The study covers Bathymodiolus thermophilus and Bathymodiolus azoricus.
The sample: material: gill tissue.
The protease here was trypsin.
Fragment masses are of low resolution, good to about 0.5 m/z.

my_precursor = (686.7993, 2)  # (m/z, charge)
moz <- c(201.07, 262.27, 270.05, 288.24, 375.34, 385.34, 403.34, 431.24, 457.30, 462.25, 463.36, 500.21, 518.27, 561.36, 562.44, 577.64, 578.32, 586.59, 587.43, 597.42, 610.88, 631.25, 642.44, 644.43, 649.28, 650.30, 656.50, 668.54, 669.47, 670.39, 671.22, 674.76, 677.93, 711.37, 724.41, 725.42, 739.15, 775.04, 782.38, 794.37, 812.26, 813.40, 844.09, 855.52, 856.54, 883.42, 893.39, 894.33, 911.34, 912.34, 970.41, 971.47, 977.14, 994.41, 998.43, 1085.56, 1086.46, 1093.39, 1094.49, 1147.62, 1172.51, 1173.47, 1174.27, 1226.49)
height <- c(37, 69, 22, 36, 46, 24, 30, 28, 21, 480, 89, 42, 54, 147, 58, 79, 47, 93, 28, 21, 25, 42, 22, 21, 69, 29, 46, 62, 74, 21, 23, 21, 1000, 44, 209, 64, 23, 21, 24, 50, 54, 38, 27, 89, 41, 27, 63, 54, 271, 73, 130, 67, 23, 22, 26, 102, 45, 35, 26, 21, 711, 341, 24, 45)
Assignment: AESDDMYVSIDK
Match probability: 99%
Mods: none | Formula: C57H89N13O24S | Theoretical neutral mass: 1371.5864 Da | Error: -1.7 ppm | Intensity explained: 84% | Backbone bonds with an ion: 10 of 11 | Observed mass: 1371.584 Da
Annotation:
precursor-H2O 2+: 677.93
y10: 1172.51
y4: 462.25
y10 13C: 1173.47
b8: 911.34
y6: 724.41
y5: 561.36
y8: 970.41
y9: 1085.56
y10 2+: 586.59
y4 13C: 463.36
y7: 855.52
b8 13C: 912.34
b6: 649.28
y2: 262.27
y8 13C: 971.47
y6 13C: 725.42
b8-H2O: 893.39
y5 13C: 562.44
b5: 518.27
b7: 812.26
b7-H2O: 794.37
y3: 375.34
y9 13C: 1086.46
b11: 1226.49
b5-H2O: 500.21
b6-H2O: 631.25
y7 13C: 856.54
b2: 201.07
b3: 288.24
b10-H2O: 1093.39
b6 13C: 650.30
a8: 883.42
b9: 998.43
b10-H2O 13C: 1094.49
b3-H2O: 270.05